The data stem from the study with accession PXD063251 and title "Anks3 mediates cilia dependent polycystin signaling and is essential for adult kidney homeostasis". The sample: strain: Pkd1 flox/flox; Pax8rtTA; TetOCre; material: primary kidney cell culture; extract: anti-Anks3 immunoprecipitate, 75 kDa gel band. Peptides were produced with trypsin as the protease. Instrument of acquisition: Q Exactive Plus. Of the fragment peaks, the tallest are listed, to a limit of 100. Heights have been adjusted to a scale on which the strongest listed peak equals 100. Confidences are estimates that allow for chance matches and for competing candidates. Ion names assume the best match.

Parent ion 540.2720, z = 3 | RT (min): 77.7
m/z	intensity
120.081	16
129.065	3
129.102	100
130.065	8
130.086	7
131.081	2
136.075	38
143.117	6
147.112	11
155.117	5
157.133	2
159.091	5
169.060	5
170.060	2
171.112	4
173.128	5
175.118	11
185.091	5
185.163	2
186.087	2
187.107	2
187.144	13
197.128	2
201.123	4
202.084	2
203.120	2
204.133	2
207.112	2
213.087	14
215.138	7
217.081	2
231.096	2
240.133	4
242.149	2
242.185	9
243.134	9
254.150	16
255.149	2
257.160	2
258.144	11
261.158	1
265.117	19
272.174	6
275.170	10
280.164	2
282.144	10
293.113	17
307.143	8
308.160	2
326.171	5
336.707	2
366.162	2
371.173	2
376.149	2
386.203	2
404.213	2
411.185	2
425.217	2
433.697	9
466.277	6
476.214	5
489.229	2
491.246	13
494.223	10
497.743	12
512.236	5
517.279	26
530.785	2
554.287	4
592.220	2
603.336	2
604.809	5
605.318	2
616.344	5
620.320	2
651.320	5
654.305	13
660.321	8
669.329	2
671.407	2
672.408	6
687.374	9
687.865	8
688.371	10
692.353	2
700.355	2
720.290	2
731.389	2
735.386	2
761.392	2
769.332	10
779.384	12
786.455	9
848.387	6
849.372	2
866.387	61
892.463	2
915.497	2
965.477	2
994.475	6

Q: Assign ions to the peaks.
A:
  129.102 y(1)-H2O+
  866.387 y(7)+
  136.075 Y immonium
  265.117 b(3)-NH3+
  254.150 a(3)+
  213.087 internal-PD
  654.305 y(5)+
  491.246 y(4)+
  187.144 internal-TL-CO
  497.743 y(8)++
  147.112 y(1)+
  258.144 y(2)-NH3+
  769.332 y(6)+
  494.223 b(5)-H2O+
  282.144 b(3)+
  275.170 y(2)+
  242.185 internal-LK
  433.697 y(7)++
  243.134 internal-LE
  660.321 y(11)-H2O++
  130.086 y(1)-NH3+
  215.138 internal-TL
  994.475 y(8)+
  143.117 internal-GL-CO
  185.091 internal-PD-CO
  512.236 b(5)+
  169.060 b(2)+
  604.809 y(10)++
  554.287 y(9)++
  171.112 internal-GL
  669.329 y(11)++
  257.160 y(2)-H2O+
  376.149 internal-PDY
  386.203 y(3)-H2O+
  217.081 internal-SE
  197.128 internal-TL-H2O
  231.096 internal-ET
  404.213 y(3)+
  592.220 internal-PDYSE
  489.229 y(8)-NH3++
  411.185 b(4)+

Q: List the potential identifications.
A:
#1 (-17.03)-QGLETLKPDYSEQK	99%

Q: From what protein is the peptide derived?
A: FMR1-interacting protein NUFIP2 (Nufip2, Q5F2E7), residues 256 to 269.

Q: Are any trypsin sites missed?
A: No missed cleavages.

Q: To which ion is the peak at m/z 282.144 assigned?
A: The signal at m/z 282.144 corresponds to b(3)+, namely the first 3 residues (QGL), charge 1+.